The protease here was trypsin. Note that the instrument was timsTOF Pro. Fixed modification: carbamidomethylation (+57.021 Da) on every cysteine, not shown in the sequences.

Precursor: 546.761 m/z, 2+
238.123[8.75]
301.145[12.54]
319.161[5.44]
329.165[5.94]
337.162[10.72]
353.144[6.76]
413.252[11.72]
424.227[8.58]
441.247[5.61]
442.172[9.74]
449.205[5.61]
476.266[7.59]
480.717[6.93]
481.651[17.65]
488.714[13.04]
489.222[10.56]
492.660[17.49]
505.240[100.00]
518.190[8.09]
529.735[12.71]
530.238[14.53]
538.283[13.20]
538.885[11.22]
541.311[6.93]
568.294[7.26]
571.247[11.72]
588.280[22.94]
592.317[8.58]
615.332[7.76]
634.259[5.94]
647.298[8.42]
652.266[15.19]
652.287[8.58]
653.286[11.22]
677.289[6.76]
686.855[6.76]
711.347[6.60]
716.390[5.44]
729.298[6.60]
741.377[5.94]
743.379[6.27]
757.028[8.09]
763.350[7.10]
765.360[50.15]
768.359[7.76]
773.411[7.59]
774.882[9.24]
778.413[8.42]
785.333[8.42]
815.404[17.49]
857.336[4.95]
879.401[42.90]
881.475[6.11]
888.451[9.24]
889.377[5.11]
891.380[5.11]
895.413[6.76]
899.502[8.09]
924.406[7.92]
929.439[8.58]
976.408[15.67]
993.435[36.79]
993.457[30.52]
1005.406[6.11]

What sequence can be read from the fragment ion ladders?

The neutral mass calculated from the precursor m/z 546.761 and charge 2+ is 1091.507 Da.

The y ions, taken from the C-terminus, build up from water plus a proton (19.018):
y? 319.161: +300.143 = a gap, left open
y? 505.240: +186.079 = W
y? 765.360: +260.120 = maybe L/I + M(+15.99), or P + Y; order not shown
y? 879.401: +114.041 = N
y? 993.435: +114.034 = N
From the final y ion to the full peptide (MH+): 99.08 = V

For the b series, read from the N-terminus and start from a proton (1.007):
b? 441.247: +440.240 = a gap, left open
b? 588.280: +147.033 = M(+15.99)

Between the cleavages of b 441.247 and y 765.360, by the precursor mass: 113.09 = L/I

Putting the steps together: VNNLM(+15.99)W{300.143}. This is not a full sequence. Each L may be isoleucine.

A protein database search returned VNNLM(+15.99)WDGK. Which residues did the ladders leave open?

300.143 = DGK (calculated 300.143)
Peptide mass: 1091.507 Da (calculated).

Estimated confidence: 99%
Identified fragments: 319.16 y(3), 505.24 y(4), 765.36 y(6), 879.40 y(7), 993.44 y(8), 441.25 b(4), 588.28 b(5), 634.26 y(5)-H2O, 815.40 y(7)-CH4SO, 488.71 y(8)-NH3++, 413.25 a(4)